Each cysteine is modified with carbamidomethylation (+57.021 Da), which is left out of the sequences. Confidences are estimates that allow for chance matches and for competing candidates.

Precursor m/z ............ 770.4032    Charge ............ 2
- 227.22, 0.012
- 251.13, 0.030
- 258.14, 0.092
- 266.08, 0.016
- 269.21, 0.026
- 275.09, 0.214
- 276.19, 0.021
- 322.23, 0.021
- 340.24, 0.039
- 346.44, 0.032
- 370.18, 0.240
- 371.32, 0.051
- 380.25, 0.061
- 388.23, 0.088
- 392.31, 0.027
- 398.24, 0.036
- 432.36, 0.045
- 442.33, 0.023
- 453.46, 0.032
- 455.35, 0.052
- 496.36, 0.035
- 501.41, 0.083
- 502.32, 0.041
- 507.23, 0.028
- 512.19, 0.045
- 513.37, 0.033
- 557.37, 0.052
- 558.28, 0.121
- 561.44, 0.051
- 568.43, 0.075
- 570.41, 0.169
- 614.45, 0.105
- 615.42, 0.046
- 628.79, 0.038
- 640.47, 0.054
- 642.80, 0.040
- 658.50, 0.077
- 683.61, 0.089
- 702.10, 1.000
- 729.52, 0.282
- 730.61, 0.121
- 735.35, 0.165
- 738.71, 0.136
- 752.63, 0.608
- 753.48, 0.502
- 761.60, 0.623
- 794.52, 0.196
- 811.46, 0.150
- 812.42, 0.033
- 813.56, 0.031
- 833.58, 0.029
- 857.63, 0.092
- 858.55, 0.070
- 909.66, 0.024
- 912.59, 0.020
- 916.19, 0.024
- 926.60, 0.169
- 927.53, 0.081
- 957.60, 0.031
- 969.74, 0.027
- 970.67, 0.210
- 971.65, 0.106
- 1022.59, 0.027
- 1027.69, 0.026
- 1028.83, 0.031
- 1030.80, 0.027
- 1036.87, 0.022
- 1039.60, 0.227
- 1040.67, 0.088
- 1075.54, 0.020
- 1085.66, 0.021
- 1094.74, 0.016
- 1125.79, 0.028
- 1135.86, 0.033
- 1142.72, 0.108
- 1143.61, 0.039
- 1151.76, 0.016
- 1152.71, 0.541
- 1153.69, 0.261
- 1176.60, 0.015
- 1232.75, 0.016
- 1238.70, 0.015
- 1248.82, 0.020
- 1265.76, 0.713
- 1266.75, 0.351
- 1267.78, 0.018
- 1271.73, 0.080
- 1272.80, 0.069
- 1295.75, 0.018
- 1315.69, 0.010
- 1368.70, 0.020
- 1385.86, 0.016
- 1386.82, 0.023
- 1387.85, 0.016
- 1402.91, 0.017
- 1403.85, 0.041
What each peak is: {"269.21": "y2", "398.24": "y3", "513.37": "y4", "570.41": "y5", "683.61": "y6", "811.46": "y7", "926.60": "y8", "1039.60": "y9", "1152.71": "y10", "1265.76": "y11", "702.10": "y12++", "275.09": "b2", "388.23": "b3", "501.41": "b4", "614.45": "b5", "729.52": "b6", "857.63": "b7", "970.67": "b8", "1027.69": "b9", "1142.72": "b10", "1271.73": "b11", "380.25": "y3-H2O", "496.36": "y4-NH3", "794.52": "y7-NH3", "1022.59": "y9-NH3", "1248.82": "y11-NH3", "370.18": "b3-H2O", "1368.70": "b12-NH3", "761.60": "precursor-H2O++", "615.42": "b5 M+1", "730.61": "b6 M+1", "812.42": "y7 M+1", "927.53": "y8 M+1", "971.65": "b8 M+1", "1040.67": "y9 M+1", "1143.61": "b10 M+1", "1153.69": "y10 M+1", "1266.75": "y11 M+1", "1272.80": "b11 M+1"}
Proposed peptide: HHIIIDQIGDENK[+8.0142]
Probability: 99%
Chemical formula: C60[13C]6H106N18[15N]2O22
Intensity explained: 68%
Bonds covered: 11 of 12
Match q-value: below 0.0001
Protein match: Uncharacterized protein (NWMN_0576, A0A0H3K7A0)
Location: 134-146
Taxon: Staphylococcus aureus
Residues whose order the peaks leave open: N12-K13

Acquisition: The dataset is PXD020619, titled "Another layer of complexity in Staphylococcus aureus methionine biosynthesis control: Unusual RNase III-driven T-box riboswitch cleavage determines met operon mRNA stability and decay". The sample originates from Staphylococcus aureus subsp. aureus str. Newman. Conditions of this sample: strain: Newman; material: cells; medium: chemically defined medium without methionine; treatment: methionine addition after methionine deprivation; dose: 10 mM methionine. The peptides come from proteins digested with trypsin. Fragment masses are of low resolution, good to about 0.5 m/z.